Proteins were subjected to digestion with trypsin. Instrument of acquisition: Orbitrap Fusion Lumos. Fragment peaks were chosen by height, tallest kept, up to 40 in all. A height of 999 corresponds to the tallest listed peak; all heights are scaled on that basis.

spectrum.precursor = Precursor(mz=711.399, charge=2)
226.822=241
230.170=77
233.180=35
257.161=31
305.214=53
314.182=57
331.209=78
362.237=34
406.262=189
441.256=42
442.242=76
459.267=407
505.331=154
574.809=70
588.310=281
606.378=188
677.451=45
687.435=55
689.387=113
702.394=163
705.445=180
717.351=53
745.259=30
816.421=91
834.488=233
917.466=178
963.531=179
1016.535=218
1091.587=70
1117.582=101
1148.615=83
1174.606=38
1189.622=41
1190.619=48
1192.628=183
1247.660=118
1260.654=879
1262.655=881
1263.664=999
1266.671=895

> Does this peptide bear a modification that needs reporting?
Yes. Reportable: a TMTpro tag on the N-terminus.

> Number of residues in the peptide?
10 amino acid residues.

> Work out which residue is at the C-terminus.
R, arginine.

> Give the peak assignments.
y2-NH3 at 257.161 | intact tag at 305.214 | y3-NH3 at 314.182 | y3 at 331.209 | b1 at 406.262 | y4-H2O at 441.256 | y4-NH3 at 442.242 | y4 at 459.267 | b2 at 505.331 | y5 at 588.310 | b3 at 606.378 | a4 at 677.451 | b4-H2O at 687.435 | prec-H2O(2+) at 702.394 | b4 at 705.445 | y6 at 717.351 | y7 at 816.421 | b5 at 834.488 | y8 at 917.466 | b6 at 963.531 | y9 at 1016.535 | b7 at 1091.587 | b8 at 1148.615

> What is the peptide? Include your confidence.
(+304.21)-TVTVEEQGVR - secure

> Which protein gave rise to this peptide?
Flagellar assembly protein T C-terminal domain-containing protein (Bd2076, Q6MLD6), residues 171 to 180.

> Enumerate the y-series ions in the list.
y3, y4, y5, y6, y7, y8 and y9.

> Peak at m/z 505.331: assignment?
The ion observed at m/z 505.331 is b2. It represents the first 2 residues (TV), charge 1+.